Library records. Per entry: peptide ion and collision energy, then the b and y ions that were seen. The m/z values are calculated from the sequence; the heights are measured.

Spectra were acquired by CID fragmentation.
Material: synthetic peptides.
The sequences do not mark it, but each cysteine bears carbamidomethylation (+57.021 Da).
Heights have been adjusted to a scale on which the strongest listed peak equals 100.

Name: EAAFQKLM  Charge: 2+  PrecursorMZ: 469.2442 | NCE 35
(150.058 48) = y1;
(201.087 11) = b2;
(263.142 16) = y2;
(272.124 5) = b3;
(333.686 29) = y5++;
(338.177 5) = b6++;
(369.204 27) = y6++;
(391.237 100) = y3;
(394.719 12) = b7++;
(404.723 45) = y7++;
(419.193 11) = b4;
(519.296 77) = y4;
(547.251 5) = b5;
(666.364 32) = y5;
(675.346 9) = b6;
(737.401 25) = y6;
(788.430 39) = b7

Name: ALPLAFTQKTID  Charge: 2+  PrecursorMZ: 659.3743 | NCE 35
(247.129 6) = y2;
(282.181 3) = b3;
(395.265 1) = b4;
(466.302 7) = b5;
(476.271 6) = y4;
(485.790 3) = b9++;
(536.313 25) = b10++;
(567.314 100) = y10++;
(592.856 36) = b11++;
(604.330 4) = y5;
(613.371 10) = b6;
(705.378 7) = y6;
(714.419 3) = b7;
(842.477 4) = b8;
(852.446 13) = y7;
(923.483 6) = y8;
(970.572 6) = b9;
(1071.620 32) = b10;
(1133.620 4) = y10

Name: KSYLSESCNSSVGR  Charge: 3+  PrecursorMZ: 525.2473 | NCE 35
(175.119 7) = y1;
(216.134 4) = b2;
(232.140 29) = y2;
(246.644 2) = b4++;
(253.140 4) = y5++;
(310.162 12) = y6++;
(331.209 46) = y3;
(354.682 4) = b6++;
(379.198 7) = b3;
(390.177 20) = y7++;
(398.198 21) = b7++;
(418.241 100) = y4;
(433.693 23) = y8++;
(478.213 25) = b8++;
(492.282 55) = b4;
(498.214 34) = y9++;
(505.273 80) = y5;
(535.235 20) = b9++;
(541.730 38) = y10++;
(578.751 79) = b10++;
(579.314 84) = b5;
(598.272 12) = y11++;
(619.316 66) = y6;
(622.267 23) = b11++;
(671.801 14) = b12++;
(679.804 5) = y12++;
(700.312 7) = b13++;
(708.356 43) = b6;
(723.320 34) = y13++;
(779.346 9) = y7;
(795.388 25) = b7;
(866.378 5) = y8;
(955.419 14) = b8;
(1069.462 5) = b9

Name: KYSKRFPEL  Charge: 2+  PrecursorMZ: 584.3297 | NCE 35
(292.166 7) = b2;
(358.197 9) = y3;
(379.198 2) = b3;
(395.235 1) = y6++;
(438.751 5) = y7++;
(454.261 2) = b7++;
(505.266 14) = y4;
(507.293 5) = b4;
(518.782 74) = b8++;
(520.282 100) = y8++;
(661.367 16) = y5;
(663.394 8) = b5;
(789.462 11) = y6;
(810.462 11) = b6;
(876.494 68) = y7;
(1039.557 34) = y8

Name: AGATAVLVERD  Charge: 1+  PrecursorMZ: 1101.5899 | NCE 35
(372.188 3) = b5;
(419.188 3) = y3;
(471.256 9) = b6;
(518.257 3) = y4;
(584.340 15) = b7;
(631.341 7) = y5;
(683.409 10) = b8;
(730.409 6) = y6;
(801.446 9) = y7;
(812.451 7) = b9;
(902.494 6) = y8;
(968.552 100) = b10;
(973.531 12) = y9;
(1030.553 3) = y10

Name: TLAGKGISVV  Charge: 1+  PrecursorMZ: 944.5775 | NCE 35
(343.198 2) = b4;
(471.293 12) = b5;
(528.314 10) = b6;
(602.387 5) = y6;
(641.398 49) = b7;
(659.409 15) = y7;
(728.430 19) = b8;
(730.446 16) = y8;
(827.499 100) = b9

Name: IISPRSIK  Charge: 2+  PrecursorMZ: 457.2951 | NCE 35
(147.113 2) = y1;
(227.175 16) = b2;
(314.207 6) = b3;
(344.211 34) = y6++;
(347.229 1) = y3;
(400.753 14) = y7++;
(600.383 21) = y5;
(687.415 100) = y6;
(767.477 10) = b7;
(800.499 5) = y7

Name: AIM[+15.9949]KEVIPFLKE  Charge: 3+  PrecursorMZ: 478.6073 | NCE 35
(185.128 2) = b2;
(317.184 100) = y5++;
(344.689 6) = b6++;
(373.726 4) = y6++;
(389.239 3) = y3;
(401.231 62) = b7++;
(423.260 1) = y7++;
(449.757 2) = b8++;
(460.259 11) = b4;
(536.308 3) = y4;
(551.829 1) = y9++;
(579.833 1) = b10++;
(589.301 1) = b5;
(625.347 11) = y10++;
(633.361 76) = y5;
(688.370 26) = b6;
(801.454 33) = b7